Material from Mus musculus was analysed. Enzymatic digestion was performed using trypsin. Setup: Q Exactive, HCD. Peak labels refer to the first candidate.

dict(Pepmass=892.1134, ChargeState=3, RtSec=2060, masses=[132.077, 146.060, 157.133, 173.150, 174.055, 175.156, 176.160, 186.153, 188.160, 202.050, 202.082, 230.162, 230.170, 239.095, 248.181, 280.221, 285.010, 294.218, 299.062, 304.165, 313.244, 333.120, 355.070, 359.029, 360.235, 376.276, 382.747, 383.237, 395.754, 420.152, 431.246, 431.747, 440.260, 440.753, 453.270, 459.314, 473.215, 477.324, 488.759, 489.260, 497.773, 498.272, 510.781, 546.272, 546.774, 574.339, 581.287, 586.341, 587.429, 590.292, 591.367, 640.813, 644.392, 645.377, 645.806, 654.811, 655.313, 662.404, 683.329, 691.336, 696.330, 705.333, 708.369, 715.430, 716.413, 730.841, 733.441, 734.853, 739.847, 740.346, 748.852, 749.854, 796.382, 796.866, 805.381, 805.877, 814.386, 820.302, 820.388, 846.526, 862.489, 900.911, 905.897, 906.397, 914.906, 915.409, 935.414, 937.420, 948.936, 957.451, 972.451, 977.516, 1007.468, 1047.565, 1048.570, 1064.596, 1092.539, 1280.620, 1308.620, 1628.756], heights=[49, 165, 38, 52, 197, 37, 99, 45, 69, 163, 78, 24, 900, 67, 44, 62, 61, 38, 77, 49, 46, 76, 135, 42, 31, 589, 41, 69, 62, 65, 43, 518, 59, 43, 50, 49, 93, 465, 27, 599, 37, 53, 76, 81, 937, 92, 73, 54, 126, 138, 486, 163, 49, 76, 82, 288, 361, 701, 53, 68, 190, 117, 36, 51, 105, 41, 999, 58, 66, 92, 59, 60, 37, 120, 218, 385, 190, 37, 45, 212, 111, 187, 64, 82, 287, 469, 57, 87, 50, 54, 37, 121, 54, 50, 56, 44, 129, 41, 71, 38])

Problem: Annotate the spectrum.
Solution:
202.082 → SN internal
230.162 → y2-H2O++
230.170 → tag ion
294.218 → b1++
333.120 → NW[Dioxidation] internal
376.276 → y1
420.152 → SNW[Dioxidation] internal
431.747 → b3++
459.314 → y2-H2O
477.324 → y2
489.260 → b4++
546.774 → b5++
574.339 → y3-NH3
581.287 → b6-H2O++
587.429 → b1
590.292 → b6++
591.367 → y3
644.392 → y4-H2O
645.377 → y4-NH3
645.806 → b7-H2O++
654.811 → b7++
655.313 → b7++ isotope
662.404 → y4
696.330 → b8-H2O++
705.333 → b8++
715.430 → y5-H2O
716.413 → y5-NH3
733.441 → y5
739.847 → b9-H2O++
740.346 → b9-H2O++ isotope
748.852 → b9++
796.866 → b10-H2O++
805.877 → b10++
846.526 → y6
862.489 → b3
905.897 → b11-H2O++
906.397 → b11-NH3++
914.906 → b11++
915.409 → b11++ isotope
977.516 → b4
1047.565 → y7-NH3
1048.570 → y7-NH3 isotope
1064.596 → y7
1092.539 → b5
1280.620 → a7
1308.620 → b7

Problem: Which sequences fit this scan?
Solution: [TMT6plex]-K[TMT6plex]C[Carbamidomethyl]DDDSETSNW[Dioxidation]IAANTK[TMT6plex], probability 0.90

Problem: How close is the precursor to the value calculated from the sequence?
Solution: Expected m/z 892.1126; deviation +0.9 ppm.